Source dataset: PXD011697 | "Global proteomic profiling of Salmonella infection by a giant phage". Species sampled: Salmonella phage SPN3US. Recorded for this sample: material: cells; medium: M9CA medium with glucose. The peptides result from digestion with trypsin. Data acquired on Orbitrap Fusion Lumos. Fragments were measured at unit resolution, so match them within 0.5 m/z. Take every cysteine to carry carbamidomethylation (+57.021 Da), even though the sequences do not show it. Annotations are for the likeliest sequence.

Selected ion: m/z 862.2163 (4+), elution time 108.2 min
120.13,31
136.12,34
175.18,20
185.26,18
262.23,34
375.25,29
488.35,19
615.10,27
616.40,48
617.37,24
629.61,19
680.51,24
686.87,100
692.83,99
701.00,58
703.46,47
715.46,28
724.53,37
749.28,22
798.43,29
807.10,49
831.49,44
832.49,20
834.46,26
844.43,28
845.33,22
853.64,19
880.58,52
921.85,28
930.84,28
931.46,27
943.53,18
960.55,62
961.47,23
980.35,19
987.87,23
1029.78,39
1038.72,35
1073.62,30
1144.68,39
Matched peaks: 175.18 [y1] | 262.23 [y2] | 375.25 [y3] | 488.35 [y4] | 616.40 [y6] | 703.46 [y7] | 831.49 [y8] | 960.55 [y9] | 1073.62 [y10] | 1144.68 [y11] | 629.61 [y12^2+] | 844.43 [y16^2+] | 701.00 [b13^2+] | 807.10 [b15^2+] | 880.58 [b16^2+] | 930.84 [b17^2+] | 987.87 [b18^2+] | 1038.72 [b19^2+] | 692.83 [b19^3+] | 943.53 [y9-17] | 1029.78 [b19-18^2+] | 120.13 [imm F] | 617.37 [y6 13C] | 832.49 [y8 13C] | 961.47 [y9 13C]
Likeliest peptide: RVEIEAIVNHPAAPDFTNTLLALEQSGALLSR (very high, 99%)
Mods: none
Elemental formula: C152H249N43O48
Calculated mass: 3444.8365 Da
Matched intensity: 67%
Backbone bonds with an ion: 17 of 31
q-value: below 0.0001
Neutral mass: 3444.836 Da